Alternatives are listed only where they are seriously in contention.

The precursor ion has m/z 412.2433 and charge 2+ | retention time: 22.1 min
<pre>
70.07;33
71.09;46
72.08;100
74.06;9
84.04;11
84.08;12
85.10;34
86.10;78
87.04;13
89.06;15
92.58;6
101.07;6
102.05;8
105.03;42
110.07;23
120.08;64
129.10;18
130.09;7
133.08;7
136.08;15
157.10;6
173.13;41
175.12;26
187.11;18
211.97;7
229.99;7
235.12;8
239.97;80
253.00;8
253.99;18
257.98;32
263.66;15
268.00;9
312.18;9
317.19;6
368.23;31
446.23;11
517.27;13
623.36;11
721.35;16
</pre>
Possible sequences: no reliable match
Observed mass: 822.472 Da

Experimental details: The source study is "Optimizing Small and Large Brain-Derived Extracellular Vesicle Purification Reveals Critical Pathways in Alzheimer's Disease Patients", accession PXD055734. The sample under study is from Homo sapiens. Sample conditions: material: brain-derived extracellular vesicles (prefrontal cortex, post-mortem); clinical group: Alzheimer's disease; extract: enriched-small extracellular vesicles; brain dissociation enzyme: collagenase. Protease for the digest: trypsin. Acquired on Q Exactive with HCD.